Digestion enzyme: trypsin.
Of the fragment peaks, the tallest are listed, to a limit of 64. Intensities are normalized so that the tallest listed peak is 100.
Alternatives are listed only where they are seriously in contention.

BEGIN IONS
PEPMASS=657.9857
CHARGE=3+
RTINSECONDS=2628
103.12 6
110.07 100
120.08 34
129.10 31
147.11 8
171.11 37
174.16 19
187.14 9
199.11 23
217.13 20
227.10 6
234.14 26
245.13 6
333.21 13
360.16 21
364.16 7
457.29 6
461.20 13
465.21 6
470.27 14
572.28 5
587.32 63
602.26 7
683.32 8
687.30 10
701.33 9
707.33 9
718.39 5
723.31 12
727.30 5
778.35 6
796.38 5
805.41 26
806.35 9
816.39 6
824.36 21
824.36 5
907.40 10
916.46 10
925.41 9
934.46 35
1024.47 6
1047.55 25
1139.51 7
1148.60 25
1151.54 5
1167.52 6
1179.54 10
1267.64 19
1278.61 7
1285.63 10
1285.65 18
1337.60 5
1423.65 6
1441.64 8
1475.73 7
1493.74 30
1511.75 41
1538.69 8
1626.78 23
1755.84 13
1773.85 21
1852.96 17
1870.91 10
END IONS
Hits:
1) TPFDPEHTIESTFHVSK	firm
Modified residues: none | Calculated mass: 1970.9374 Da | Precursor error: -1.1 ppm | Bonds covered: 13 of 16 | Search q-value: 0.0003 | Observed mass: 1970.935 Da
Labelled peaks: 110.07: imm(H); 1511.75: y13; 171.11: a2; 934.46: y8; 120.08: imm(F); 129.10: y1-18; 1493.74: y13-18; 234.14: y2; 1047.55: y9; 1148.60: y10; 1626.78: y14; 199.11: b2; 1773.85: y15; 360.16: internal PFD; 824.36: b7; 1267.64: y11-18; 1285.65: y11; 470.27: y4; 333.21: y3; 461.20: b4; 1755.84: y15-18; 723.31: internal PFDPEH; 687.30: b6; 1870.91: y16; 907.40: b8-18; 916.46: y8-18; 925.41: b8; 806.35: b7-18; 147.11: y1; 364.16: internal PEH; 245.13: internal PF; 465.21: internal PEHT; 227.10: internal PE; 1337.60: b12-18; 718.39: y6